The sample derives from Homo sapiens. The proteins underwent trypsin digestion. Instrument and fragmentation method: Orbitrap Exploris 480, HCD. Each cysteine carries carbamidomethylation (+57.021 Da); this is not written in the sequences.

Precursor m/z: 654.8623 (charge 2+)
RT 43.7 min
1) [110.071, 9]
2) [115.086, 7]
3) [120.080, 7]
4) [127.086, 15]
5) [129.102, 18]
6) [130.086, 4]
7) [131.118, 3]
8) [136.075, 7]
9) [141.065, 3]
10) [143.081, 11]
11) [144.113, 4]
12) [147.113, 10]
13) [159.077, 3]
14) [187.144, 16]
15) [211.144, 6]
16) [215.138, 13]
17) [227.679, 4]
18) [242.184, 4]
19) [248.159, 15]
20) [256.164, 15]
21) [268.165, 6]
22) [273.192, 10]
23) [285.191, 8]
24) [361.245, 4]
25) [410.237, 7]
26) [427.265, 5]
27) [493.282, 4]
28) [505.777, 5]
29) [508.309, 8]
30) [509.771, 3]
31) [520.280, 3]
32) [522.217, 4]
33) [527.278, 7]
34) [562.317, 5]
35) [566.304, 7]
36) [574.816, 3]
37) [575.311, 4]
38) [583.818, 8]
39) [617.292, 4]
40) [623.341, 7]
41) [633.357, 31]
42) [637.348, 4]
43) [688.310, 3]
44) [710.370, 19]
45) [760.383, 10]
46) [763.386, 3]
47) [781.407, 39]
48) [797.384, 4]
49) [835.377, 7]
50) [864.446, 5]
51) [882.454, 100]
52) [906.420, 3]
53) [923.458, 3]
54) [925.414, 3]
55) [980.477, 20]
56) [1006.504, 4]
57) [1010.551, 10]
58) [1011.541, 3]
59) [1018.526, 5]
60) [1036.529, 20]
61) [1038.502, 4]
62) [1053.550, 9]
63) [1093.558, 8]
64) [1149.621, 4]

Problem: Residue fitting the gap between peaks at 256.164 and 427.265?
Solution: The residue mass of lysine (K) with carbamylation is 171.101, which matches the gap of 171.101.

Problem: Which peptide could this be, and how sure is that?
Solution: AALK[Carbamyl]TASDFITK
Match probability: 0.90

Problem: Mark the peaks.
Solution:
115.086,a_2
120.080,imm(F)
129.102,y_1-H2O
130.086,y_1-NH3
141.065,int AS-H2O
143.081,b_2
147.113,y_1
159.077,int AS
187.144,int IT-CO
215.138,int IT
248.159,y_2
256.164,b_3
285.191,int LK[Carbamyl]
361.245,y_3
410.237,b_4-NH3
427.265,b_4
508.309,y_4
527.278,y_9^2
574.816,y_10-H2O^2
575.311,y_10-NH3^2
583.818,y_10^2
623.341,y_5
710.370,y_6
763.386,y_7-H2O
781.407,y_7
864.446,y_8-H2O
882.454,y_8
1036.529,y_9-NH3
1053.550,y_9
1149.621,y_10-NH3

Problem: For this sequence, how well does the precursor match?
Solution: Theoretical m/z 654.8615; mass error +1.2 ppm.

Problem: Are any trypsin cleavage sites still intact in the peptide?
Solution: None were missed.

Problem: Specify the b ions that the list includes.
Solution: b2, b3 and b4.

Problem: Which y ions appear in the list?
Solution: y1, y2, y3, y4, y5, y6, y7, y8, y9 and y10.